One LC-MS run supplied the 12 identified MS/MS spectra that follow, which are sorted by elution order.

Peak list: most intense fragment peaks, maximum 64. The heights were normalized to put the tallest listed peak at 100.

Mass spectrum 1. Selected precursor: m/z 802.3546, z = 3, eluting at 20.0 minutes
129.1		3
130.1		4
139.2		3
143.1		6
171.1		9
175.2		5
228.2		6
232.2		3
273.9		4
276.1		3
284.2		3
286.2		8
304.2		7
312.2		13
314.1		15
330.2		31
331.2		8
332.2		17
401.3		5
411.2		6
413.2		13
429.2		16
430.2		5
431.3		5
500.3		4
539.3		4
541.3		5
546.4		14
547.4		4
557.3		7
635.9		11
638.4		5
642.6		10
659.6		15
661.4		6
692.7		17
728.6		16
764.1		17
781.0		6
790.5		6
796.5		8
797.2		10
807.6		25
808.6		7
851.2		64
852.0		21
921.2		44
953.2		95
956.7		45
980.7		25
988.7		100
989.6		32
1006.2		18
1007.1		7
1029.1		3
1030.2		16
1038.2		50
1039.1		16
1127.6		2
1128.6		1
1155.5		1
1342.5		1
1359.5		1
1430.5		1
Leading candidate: GLDIFSAFSSMESTMVYSCSSR (90%)
Annotated peaks: 143.1 -> a2; 171.1 -> b2; 175.2 -> y1; 286.2 -> b3; 332.2 -> y3-NH3; 401.3 -> y7^2; 539.3 -> y5; 546.4 -> b5; 547.4 -> b5 13C; 728.6 -> b14-H2O^2; 796.5 -> precursor-H2O^3; 851.2 -> y15^2; 1029.1 -> b19^2

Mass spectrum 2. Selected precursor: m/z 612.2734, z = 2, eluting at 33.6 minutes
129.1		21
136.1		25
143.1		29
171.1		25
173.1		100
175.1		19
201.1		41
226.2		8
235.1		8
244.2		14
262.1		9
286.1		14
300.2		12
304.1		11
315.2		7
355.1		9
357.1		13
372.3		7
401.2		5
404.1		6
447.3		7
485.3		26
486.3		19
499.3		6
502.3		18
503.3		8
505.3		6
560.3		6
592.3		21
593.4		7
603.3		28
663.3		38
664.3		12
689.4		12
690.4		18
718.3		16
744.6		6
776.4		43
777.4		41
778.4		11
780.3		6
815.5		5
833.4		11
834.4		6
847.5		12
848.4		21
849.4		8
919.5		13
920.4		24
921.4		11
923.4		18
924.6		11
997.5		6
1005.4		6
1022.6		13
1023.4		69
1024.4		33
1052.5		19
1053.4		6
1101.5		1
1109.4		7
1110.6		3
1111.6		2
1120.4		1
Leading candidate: SLCSDDTPMVR (90%)
Annotated peaks: 173.1 -> a2; 175.1 -> y1; 201.1 -> b2; 286.1 -> b3-H2O; 304.1 -> b3; 485.3 -> y4-NH3; 502.3 -> y4; 503.3 -> y4 13C; 603.3 -> y5; 718.3 -> y6; 815.5 -> y7-H2O; 833.4 -> y7; 834.4 -> y7 13C; 920.4 -> y8; 921.4 -> y8 13C; 1005.4 -> y9-H2O; 1023.4 -> y9; 1024.4 -> y9 13C

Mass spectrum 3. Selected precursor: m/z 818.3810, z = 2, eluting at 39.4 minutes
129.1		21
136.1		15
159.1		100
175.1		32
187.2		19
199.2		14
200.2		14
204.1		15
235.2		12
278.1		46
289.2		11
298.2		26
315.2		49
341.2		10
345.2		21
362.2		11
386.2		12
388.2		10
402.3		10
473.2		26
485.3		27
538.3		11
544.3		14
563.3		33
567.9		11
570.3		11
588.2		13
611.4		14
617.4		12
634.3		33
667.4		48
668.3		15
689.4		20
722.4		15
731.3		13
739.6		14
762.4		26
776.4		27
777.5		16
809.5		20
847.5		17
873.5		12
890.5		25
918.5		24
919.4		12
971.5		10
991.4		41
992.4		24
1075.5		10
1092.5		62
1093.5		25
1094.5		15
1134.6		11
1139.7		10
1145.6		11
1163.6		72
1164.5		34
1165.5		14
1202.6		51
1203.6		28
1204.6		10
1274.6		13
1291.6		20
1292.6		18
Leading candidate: SAWQATTQQAGLDCR (90%)
Annotated peaks: 175.1 -> y1; 278.1 -> y2; 345.2 -> b3; 473.2 -> b4; 544.3 -> b5; 563.3 -> y5; 617.4 -> a6 or y6-NH3; 634.3 -> y6; 739.6 -> y13^2; 762.4 -> y7; 809.5 -> precursor-H2O^2; 890.5 -> y8; 991.4 -> y9; 992.4 -> y9 13C; 1075.5 -> y10-NH3; 1092.5 -> y10; 1093.5 -> y10 13C; 1145.6 -> y11-H2O; 1163.6 -> y11; 1164.5 -> y11 13C; 1274.6 -> y12-NH3; 1291.6 -> y12; 1292.6 -> y12 13C

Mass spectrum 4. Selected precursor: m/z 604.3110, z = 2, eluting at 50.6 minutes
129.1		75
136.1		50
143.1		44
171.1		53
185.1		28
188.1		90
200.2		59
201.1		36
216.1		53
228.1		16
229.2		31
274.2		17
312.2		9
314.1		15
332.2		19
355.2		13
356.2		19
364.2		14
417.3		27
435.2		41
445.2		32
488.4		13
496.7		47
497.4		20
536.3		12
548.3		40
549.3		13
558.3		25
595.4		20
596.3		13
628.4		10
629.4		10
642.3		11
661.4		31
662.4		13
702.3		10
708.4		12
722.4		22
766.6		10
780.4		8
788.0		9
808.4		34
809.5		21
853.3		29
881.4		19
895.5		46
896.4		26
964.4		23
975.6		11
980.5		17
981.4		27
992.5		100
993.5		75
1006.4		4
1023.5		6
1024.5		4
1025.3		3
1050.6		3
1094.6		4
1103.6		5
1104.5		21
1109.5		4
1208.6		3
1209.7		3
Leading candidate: NTPSFLIACNK (90%)
Annotated peaks: 129.1 -> y1-H2O; 188.1 -> a2; 216.1 -> b2; 364.2 -> y3; 417.3 -> y4-H2O; 435.2 -> y4; 496.7 -> y9^2; 548.3 -> y5; 549.3 -> y5 13C; 595.4 -> precursor-H2O^2; 642.3 -> b6-H2O; 661.4 -> y6; 662.4 -> y6 13C; 808.4 -> y7; 809.5 -> y7 13C; 895.5 -> y8; 896.4 -> y8 13C; 975.6 -> y9-NH3; 992.5 -> y9; 993.5 -> y9 13C

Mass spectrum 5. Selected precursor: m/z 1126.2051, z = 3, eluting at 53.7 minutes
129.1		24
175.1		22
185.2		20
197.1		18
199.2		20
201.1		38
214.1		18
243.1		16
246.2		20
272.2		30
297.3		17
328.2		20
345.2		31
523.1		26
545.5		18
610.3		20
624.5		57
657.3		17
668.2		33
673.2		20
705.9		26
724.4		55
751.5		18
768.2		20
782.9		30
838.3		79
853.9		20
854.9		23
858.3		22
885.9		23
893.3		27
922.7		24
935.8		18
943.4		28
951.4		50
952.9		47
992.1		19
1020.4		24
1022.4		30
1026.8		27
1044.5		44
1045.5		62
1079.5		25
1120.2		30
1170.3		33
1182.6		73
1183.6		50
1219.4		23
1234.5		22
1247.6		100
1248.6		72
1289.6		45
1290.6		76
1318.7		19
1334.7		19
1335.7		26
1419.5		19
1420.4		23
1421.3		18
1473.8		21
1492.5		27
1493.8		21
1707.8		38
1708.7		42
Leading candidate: VTPTEEHVEGPLPSPVTNGTSPAQLNGGSACSSR (90%)
Annotated peaks: 175.1 -> y1; 201.1 -> b2; 523.1 -> y5; 610.3 -> y6; 624.5 -> y13^2; 657.3 -> b6; 724.4 -> y8; 838.3 -> y9; 854.9 -> y18^2; 885.9 -> b17^2; 893.3 -> b8; 943.4 -> y20-H2O^2 or b18^2; 951.4 -> y10; 952.9 -> y20^2; 1022.4 -> b9 or b20^2; 1044.5 -> y22^2; 1079.5 -> y11 or b10; 1120.2 -> precursor-H2O^3; 1247.6 -> y13; 1248.6 -> y13 13C; 1289.6 -> b12; 1334.7 -> y14; 1473.8 -> b14; 1707.8 -> y18; 1708.7 -> y18 13C

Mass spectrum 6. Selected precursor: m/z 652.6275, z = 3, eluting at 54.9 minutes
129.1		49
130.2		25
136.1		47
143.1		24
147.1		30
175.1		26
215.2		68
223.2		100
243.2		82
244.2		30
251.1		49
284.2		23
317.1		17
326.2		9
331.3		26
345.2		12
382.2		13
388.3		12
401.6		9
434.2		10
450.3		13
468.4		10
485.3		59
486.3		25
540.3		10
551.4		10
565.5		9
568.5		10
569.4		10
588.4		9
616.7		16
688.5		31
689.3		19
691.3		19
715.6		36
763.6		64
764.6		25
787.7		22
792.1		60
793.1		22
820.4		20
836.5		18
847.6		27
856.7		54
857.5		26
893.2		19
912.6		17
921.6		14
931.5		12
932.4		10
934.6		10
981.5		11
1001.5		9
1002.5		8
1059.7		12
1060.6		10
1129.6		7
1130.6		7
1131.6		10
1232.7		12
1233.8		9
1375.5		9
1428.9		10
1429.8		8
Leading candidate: SYMAQMDQELAHTCISK (90%)
Annotated peaks: 129.1 -> y1-H2O; 136.1 -> imm Y; 147.1 -> y1; 223.2 -> a2; 251.1 -> b2; 382.2 -> b3; 450.3 -> y4; 551.4 -> y5; 565.5 -> y10^2; 688.5 -> y6 or y12^2; 787.7 -> y14^2; 1001.5 -> y9; 1129.6 -> y10; 1375.5 -> y12

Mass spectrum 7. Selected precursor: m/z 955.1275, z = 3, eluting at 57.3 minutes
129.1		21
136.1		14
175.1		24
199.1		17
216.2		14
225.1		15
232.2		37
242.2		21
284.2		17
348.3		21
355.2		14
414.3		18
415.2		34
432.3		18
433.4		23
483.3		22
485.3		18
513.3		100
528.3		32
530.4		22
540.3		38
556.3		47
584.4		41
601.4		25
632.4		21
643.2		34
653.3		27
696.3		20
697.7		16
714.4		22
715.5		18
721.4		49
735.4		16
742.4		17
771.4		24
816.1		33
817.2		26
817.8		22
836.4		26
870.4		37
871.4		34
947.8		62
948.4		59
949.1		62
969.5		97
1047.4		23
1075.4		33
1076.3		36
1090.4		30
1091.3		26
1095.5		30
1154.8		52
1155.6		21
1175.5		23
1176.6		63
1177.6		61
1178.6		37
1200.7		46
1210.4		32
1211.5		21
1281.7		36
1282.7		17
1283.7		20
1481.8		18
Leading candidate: MCLAHSAGVVPTSQSLADMQDHAPAIGR (90%)
Annotated peaks: 175.1 -> y1; 232.2 -> y2; 348.3 -> b3; 485.3 -> b10^2; 513.3 -> y5; 556.3 -> b5; 584.4 -> y6; 632.4 -> y18^3 or y12-H2O^2; 643.2 -> b6; 696.3 -> b7-H2O; 714.4 -> b7; 721.4 -> y7; 735.4 -> b15^2; 771.4 -> b8; 816.1 -> y24^3; 836.4 -> y8; 870.4 -> b9; 947.8 -> y18^2; 949.1 -> precursor-H2O^3; 969.5 -> b10; 1047.4 -> y20^2; 1075.4 -> y21^2; 1095.5 -> y10; 1154.8 -> y23^2; 1210.4 -> y11; 1211.5 -> y11 13C; 1281.7 -> y12; 1282.7 -> y12 13C; 1481.8 -> y14

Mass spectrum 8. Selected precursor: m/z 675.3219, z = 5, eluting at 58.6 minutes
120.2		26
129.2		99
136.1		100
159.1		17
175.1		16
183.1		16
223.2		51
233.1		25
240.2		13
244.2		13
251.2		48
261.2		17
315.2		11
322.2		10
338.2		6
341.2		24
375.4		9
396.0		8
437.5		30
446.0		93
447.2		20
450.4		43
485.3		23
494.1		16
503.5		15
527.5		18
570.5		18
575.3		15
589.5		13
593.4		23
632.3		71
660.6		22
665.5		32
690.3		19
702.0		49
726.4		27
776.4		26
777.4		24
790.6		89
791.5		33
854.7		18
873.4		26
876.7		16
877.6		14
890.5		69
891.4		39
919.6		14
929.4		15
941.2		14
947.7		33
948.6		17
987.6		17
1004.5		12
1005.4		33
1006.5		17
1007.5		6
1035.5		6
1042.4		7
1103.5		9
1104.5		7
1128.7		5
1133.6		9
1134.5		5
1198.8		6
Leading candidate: HISEGCVFIYCQVGEKPYWKDPNNDFRK (90%)
Annotated peaks: 120.2 -> imm F; 129.2 -> y1-H2O; 136.1 -> imm Y; 159.1 -> imm W; 223.2 -> a2; 233.1 -> b2-H2O; 251.2 -> b2; 338.2 -> b3; 437.5 -> b8^2; 446.0 -> y7^2; 450.4 -> y3; 503.5 -> y8^2; 575.3 -> b10^2; 632.3 -> y15^3; 660.6 -> y10^2; 726.4 -> b7; 776.4 -> y6-NH3; 873.4 -> b8; 890.5 -> y7; 891.4 -> y7 13C; 947.7 -> y15^2; 1005.4 -> y8; 1006.5 -> y8 13C; 1103.5 -> y18-H2O^2; 1133.6 -> y9; 1134.5 -> y9 13C

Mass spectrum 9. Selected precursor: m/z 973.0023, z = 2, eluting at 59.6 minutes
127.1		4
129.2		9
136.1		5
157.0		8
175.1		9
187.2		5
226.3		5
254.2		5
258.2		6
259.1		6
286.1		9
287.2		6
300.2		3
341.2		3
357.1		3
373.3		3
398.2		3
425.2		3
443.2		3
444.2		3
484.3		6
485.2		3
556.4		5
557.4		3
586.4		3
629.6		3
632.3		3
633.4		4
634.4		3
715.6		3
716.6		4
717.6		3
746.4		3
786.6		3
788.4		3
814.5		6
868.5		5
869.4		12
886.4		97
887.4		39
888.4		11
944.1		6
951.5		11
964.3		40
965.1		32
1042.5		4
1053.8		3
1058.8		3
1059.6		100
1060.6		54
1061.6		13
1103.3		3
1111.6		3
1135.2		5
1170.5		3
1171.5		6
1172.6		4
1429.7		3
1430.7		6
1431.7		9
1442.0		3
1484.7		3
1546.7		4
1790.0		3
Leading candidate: RPTEICADPQFIIGGATR (90%)
Annotated peaks: 129.2 -> a1; 157.0 -> y1-H2O; 175.1 -> y1; 226.3 -> a2; 254.2 -> b2; 258.2 -> y2-H2O; 259.1 -> y2-NH3; 443.2 -> y5-H2O; 444.2 -> y5-NH3; 484.3 -> b4; 868.5 -> b8-H2O; 869.4 -> b8-NH3; 886.4 -> b8; 887.4 -> b8 13C; 964.3 -> precursor-H2O^2; 1042.5 -> y10-NH3; 1059.6 -> y10; 1060.6 -> y10 13C; 1111.6 -> b10; 1484.7 -> b13

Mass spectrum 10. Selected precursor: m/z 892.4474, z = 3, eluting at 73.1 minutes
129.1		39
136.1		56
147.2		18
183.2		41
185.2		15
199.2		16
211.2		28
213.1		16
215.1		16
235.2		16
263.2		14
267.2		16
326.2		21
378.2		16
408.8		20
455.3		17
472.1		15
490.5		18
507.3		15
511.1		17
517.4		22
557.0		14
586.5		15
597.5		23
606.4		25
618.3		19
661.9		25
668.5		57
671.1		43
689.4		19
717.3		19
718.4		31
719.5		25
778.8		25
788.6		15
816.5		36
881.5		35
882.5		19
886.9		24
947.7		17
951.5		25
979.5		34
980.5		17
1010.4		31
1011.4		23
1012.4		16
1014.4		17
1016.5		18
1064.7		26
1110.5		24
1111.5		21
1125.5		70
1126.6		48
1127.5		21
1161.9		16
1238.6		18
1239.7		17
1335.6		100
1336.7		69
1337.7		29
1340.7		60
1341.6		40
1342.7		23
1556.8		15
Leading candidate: KRGFEVVYMTEPIDEYCVQQLK (90%)
Annotated peaks: 129.1 -> y1-H2O; 136.1 -> imm Y; 147.2 -> y1; 267.2 -> b2-H2O; 408.8 -> b7^2; 490.5 -> b8^2; 606.4 -> b10^2; 618.3 -> b5; 661.9 -> b11-H2O^2; 668.5 -> y11^2; 671.1 -> b11^2; 689.4 -> a6; 717.3 -> b6; 718.4 -> y6; 816.5 -> b7; 881.5 -> y7; 882.5 -> y7 13C; 979.5 -> b8 or b16^2; 1010.4 -> y8; 1011.4 -> y8 13C; 1110.5 -> b9; 1111.5 -> b9 13C; 1125.5 -> y9; 1126.6 -> y9 13C; 1238.6 -> y10; 1239.7 -> y10 13C; 1335.6 -> y11; 1336.7 -> y11 13C; 1340.7 -> b11; 1341.6 -> b11 13C

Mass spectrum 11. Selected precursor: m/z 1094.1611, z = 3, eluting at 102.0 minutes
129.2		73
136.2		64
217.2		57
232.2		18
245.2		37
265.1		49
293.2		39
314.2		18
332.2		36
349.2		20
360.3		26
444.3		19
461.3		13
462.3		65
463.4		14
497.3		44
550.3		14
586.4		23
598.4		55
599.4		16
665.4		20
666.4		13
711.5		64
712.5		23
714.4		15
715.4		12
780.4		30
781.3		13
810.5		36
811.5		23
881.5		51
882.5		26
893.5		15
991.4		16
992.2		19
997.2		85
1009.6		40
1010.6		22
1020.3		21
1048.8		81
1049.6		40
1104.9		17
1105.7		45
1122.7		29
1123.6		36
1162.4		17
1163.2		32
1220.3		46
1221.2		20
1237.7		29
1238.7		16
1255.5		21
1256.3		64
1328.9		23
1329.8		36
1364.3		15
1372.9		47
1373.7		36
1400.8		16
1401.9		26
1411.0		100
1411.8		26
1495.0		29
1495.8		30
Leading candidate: YEPFSFADDIGSNNCGYYDLQAVLTHQGR (90%)
Annotated peaks: 136.2 -> imm Y; 232.2 -> y2; 265.1 -> a2; 293.2 -> b2; 360.3 -> y3; 497.3 -> y4; 598.4 -> y5; 599.4 -> y5 13C; 665.4 -> b12^2; 711.5 -> y6; 712.5 -> y6 13C; 810.5 -> y7; 811.5 -> y7 13C; 881.5 -> y8; 882.5 -> y8 13C; 997.2 -> y27^3; 1009.6 -> y9; 1010.6 -> y9 13C; 1020.3 -> y18^2; 1048.8 -> y19^2; 1122.7 -> y10; 1220.3 -> y22^2; 1237.7 -> y11; 1238.7 -> y11 13C; 1255.5 -> y23^2; 1372.9 -> y25^2; 1400.8 -> y12; 1495.0 -> y27^2

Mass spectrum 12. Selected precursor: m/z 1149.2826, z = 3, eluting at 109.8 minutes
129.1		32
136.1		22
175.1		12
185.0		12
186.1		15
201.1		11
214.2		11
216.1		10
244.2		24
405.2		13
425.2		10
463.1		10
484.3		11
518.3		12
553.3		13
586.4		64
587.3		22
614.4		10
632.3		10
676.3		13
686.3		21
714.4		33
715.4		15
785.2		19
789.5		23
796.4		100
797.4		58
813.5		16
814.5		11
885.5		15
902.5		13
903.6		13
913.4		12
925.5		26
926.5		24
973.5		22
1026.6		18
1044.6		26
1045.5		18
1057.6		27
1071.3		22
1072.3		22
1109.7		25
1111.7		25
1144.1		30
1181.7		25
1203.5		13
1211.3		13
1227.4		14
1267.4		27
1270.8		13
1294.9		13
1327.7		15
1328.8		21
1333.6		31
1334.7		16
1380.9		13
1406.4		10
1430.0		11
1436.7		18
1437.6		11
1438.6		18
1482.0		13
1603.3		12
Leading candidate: KLELSDNIISGGLEVLAEKCPNLTYLNLSGNK (90%)
Annotated peaks: 129.1 -> y1-H2O; 136.1 -> imm Y; 186.1 -> b3^2; 214.2 -> a2; 244.2 -> y2-NH3; 405.2 -> y4; 484.3 -> b4; 518.3 -> y5; 553.3 -> b5-H2O; 614.4 -> b12^2 or y6-H2O; 632.3 -> y6; 686.3 -> b6; 785.2 -> b15^2; 885.5 -> a8; 913.4 -> b8; 1026.6 -> b9; 1044.6 -> y19-H2O^2; 1057.6 -> b20^2; 1267.4 -> y24^2; 1333.6 -> y12; 1334.7 -> y12 13C; 1380.9 -> y26^2; 1436.7 -> y13; 1437.6 -> y13 13C; 1438.6 -> y27^2; 1482.0 -> y28^2; 1603.3 -> y30^2

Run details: The sample was prepared from Homo sapiens. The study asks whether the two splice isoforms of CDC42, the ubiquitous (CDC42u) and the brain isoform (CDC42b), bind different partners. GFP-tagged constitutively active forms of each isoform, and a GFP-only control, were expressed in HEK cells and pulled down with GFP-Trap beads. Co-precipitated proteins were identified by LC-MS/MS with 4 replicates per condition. The sample: strain: HEK; material: cell lysate; extract: GFP-Trap immunoprecipitation, on-bead trypsin/LysC digest; time: 2 days after transfection. Proteins were subjected to digestion with trypsin. MS2 spectra: HCD, acquired on Orbitrap Fusion. MS2 resolution: low (0.5 m/z tolerance).